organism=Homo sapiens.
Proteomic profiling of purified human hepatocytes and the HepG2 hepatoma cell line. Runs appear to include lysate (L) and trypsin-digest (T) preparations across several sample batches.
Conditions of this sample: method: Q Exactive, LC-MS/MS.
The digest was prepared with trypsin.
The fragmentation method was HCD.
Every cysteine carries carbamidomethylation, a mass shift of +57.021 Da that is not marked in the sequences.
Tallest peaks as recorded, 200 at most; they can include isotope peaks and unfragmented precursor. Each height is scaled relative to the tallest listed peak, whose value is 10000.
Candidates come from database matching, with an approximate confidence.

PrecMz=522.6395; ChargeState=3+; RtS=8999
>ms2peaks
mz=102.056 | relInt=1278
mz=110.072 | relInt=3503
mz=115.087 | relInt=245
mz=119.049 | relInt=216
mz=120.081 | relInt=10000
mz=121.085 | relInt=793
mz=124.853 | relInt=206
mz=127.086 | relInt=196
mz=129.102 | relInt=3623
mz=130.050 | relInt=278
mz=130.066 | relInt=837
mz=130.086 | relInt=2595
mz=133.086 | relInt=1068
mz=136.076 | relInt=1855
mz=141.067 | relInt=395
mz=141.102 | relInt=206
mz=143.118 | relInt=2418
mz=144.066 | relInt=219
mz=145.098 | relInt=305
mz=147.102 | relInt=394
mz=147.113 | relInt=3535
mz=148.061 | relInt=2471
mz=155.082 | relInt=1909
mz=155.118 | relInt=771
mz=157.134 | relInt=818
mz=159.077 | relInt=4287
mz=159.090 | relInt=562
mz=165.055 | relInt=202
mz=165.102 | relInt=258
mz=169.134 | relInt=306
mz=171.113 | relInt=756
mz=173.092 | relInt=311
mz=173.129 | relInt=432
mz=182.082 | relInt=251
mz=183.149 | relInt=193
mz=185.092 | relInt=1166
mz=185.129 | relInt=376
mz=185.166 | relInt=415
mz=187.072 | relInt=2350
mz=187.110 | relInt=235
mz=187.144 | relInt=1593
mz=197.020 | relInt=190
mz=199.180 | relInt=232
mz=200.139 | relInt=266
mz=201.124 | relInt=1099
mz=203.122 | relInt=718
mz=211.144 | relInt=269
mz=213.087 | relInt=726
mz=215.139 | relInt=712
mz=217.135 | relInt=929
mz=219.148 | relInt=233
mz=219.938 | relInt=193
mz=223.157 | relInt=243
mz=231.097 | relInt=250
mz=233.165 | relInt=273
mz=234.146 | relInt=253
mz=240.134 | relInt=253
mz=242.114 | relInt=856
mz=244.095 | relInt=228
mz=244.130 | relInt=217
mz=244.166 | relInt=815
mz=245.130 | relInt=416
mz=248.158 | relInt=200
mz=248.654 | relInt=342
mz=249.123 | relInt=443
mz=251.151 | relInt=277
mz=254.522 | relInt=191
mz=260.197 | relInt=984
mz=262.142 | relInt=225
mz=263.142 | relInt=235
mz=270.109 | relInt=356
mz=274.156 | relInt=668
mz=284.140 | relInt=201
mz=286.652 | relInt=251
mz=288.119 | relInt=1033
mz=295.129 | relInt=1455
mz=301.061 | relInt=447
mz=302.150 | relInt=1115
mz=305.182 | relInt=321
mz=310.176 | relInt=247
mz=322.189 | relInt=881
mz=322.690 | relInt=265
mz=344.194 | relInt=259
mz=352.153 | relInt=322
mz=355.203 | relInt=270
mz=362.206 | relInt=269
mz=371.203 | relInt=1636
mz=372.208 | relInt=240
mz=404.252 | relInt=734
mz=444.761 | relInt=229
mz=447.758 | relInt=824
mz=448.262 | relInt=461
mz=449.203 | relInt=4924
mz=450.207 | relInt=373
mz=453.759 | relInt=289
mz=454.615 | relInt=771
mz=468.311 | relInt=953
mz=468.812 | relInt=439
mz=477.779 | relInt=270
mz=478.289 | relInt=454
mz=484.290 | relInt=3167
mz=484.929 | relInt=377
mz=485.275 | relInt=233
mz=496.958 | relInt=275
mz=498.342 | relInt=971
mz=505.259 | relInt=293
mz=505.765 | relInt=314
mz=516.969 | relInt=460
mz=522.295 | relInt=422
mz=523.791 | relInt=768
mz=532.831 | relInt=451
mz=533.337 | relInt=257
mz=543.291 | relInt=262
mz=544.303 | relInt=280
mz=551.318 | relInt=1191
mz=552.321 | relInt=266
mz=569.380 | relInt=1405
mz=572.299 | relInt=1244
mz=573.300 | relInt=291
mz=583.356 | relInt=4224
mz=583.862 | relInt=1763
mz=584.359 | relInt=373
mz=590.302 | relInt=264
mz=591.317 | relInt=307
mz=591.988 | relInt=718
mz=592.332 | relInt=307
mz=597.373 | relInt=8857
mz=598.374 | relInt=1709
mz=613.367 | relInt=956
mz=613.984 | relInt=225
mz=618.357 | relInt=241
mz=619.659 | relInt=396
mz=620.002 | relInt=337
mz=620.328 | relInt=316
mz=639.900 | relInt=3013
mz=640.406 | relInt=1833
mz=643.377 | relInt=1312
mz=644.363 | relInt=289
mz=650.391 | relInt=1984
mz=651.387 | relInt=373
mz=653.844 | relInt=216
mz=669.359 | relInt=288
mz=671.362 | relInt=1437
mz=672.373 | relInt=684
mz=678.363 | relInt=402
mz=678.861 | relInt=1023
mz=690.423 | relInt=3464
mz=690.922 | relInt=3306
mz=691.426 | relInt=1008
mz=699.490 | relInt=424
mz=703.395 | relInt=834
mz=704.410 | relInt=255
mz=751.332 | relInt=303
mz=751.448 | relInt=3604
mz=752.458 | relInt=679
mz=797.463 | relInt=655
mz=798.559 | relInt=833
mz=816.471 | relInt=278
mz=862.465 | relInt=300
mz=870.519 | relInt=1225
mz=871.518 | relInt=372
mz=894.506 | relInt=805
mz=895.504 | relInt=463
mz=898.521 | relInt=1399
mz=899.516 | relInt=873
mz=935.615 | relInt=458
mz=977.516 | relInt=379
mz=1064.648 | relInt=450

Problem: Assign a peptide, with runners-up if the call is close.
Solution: DATLTEHVIRGLLK
P(correct): 99%

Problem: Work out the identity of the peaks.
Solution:
ion	m/z
a2	159.077
y10 2+	583.356
y1-H2O	129.102
y1	147.113
imm. H	110.072
y12 2+	690.423
y12 2+ isotope	690.922
y11 2+	639.900
y1-NH3	130.086
b2	187.072
y11 2+ isotope	640.406
y10 2+ isotope	583.862
y3 2+	187.144
y5-NH3	569.380
imm. E	102.056
b3	288.119
y12 2+ 2nd isotope	691.426
y2	260.197
y8 2+	468.311
y7	798.559
y8	935.615
y9 2+	532.831
y8 2+ isotope	468.812
y6	699.490
y10 2+ 2nd isotope	584.359
b3-H2O	270.109
y9 2+ isotope	533.337

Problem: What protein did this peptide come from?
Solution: Serine/threonine-protein phosphatase 2A 56 kDa regulatory subunit beta isoform (PPP2R5B, Q15173), residues 309 to 322.

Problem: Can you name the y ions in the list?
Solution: y1, y2, y3, y6, y7, y8, y9, y10, y11 and y12.

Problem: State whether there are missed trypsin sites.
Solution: 1, namely after R10.